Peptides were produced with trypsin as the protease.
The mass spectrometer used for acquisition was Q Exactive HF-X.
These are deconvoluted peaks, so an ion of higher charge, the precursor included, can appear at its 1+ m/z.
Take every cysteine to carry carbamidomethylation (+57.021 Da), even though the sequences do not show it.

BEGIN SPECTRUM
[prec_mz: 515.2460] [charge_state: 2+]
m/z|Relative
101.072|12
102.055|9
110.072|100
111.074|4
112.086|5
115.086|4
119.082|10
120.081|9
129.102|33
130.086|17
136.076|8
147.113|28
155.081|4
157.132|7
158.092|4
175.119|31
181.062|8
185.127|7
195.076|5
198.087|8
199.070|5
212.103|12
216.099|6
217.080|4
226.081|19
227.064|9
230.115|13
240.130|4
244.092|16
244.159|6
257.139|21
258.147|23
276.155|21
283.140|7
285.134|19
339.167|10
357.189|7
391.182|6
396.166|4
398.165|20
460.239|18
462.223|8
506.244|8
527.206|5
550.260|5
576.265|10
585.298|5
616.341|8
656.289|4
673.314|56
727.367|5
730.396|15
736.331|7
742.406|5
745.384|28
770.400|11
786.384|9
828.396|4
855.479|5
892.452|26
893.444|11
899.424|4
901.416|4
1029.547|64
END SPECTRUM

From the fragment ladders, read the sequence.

From precursor m/z 515.2460 and charge 2+, the neutral mass comes to 1028.477 Da.

For the y series, read from the C-terminus and start from water plus a proton (19.018):
y1 147.113: +128.095 = K
y2 276.155: +129.042 = E
y3 391.182: +115.027 = D
y4 462.223: +71.041 = A
y5 576.265: +114.042 = N
y6 673.314: +97.049 = P
y7 786.384: +113.070 = L/I
y8 901.416: +115.032 = D
Last y ion to whole peptide (MH+): 128.07 = Q

Peptide matched to the spectrum: QDLPNADEK, computed mass 1028.477 Da. The masses do not tell L from I, so that choice is not read from the ladders.

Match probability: 0.99
Annotation: y1+ +K = 147.113; y2+ +E = 276.155; y3+ +D = 391.182; y4+ +A = 462.223; y5+ +N = 576.265; y6+ +P = 673.314; y7+ +L = 786.384; y8+ +D = 901.416; b2+ +QD = 244.092; y1-H2O+ = 129.102; y1-NH3+ = 130.086; y2-H2O+ = 258.147; y6-NH3+ = 656.289; b2-H2O+ = 226.081; b2-NH3+ = 227.064; b3-H2O+ = 339.167; b5-H2O+ = 550.260; b7-H2O+ = 736.331; a1+ = 101.072; a2+ = 216.099; precursor-H2O++ = 506.244; PNA internal = 283.140; PNAD internal = 398.165; PNADE internal = 527.206; Imm-E = 102.055